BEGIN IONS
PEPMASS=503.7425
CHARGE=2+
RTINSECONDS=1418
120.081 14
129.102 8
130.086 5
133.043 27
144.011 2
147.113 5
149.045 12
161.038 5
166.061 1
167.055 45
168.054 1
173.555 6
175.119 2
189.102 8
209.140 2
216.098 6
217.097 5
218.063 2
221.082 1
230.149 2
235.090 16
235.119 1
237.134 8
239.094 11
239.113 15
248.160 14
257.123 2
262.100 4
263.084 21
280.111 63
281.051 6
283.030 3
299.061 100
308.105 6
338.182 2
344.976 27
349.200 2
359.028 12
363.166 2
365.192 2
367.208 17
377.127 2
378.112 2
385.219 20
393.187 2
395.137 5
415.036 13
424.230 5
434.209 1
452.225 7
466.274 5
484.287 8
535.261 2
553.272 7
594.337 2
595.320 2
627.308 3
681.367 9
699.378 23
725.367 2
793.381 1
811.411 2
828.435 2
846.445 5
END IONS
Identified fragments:
147.113	y1 +K
248.160	y2 +T
385.219	y3 +H
484.287	y4 +V
699.378	y6 +SQ
846.445	y7 +F
308.105	b2 +C(+57.02)F
395.137	b3 +S
129.102	y1-H2O
130.086	y1-NH3
230.149	y2-H2O
367.208	y3-H2O
466.274	y4-H2O
594.337	y5-H2O
595.320	y5-NH3
681.367	y6-H2O
828.435	y7-H2O
377.127	b3-H2O
133.043	a1
280.111	a2
338.182	internal-VHT
363.166	internal-FSQ
365.192	internal-QVH
452.225	internal-SQVH
120.081	Imm-F
Likeliest peptide: C(+57.02)FSQVHTK (99%)
Mods: carbamidomethylation on C1 | Molecular formula: C43H67N13O13S | Calculated mass: 1005.4702 Da | Mass error: +0.2 ppm | Residues the ladder does not order: none

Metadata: Protease: trypsin. Mass spectrometer: Orbitrap Fusion.